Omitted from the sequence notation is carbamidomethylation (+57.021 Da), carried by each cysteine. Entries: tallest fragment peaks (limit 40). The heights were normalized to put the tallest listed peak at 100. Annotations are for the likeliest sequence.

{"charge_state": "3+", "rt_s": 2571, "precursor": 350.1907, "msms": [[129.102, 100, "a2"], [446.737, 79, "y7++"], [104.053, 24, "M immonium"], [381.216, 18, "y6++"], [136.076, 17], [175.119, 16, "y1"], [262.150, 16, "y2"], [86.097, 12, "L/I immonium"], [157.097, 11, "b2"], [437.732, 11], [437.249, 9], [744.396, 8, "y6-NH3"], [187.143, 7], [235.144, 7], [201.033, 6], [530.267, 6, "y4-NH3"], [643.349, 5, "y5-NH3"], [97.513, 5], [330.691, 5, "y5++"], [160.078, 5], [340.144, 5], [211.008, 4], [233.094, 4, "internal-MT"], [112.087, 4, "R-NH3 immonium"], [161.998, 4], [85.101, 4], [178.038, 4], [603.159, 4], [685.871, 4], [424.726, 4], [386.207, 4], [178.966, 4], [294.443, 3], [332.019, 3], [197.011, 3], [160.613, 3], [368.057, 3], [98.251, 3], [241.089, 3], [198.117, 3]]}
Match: GVMTIRESR
Confidence: secure, 99%
Lower-ranked matches: none found
Modified residues: none; Calculated monoisotopic mass: 1047.5495 Da; Precursor error: +0.7 ppm; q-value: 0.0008; Residues the ladder does not order: G1-V2, I5-E7

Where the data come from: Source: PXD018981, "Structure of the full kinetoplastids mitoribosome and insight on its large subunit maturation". The study's record names Leishmania tarentolae and Trypanosoma cruzi cruzi. Protease: trypsin. Spectra were acquired on Q Exactive.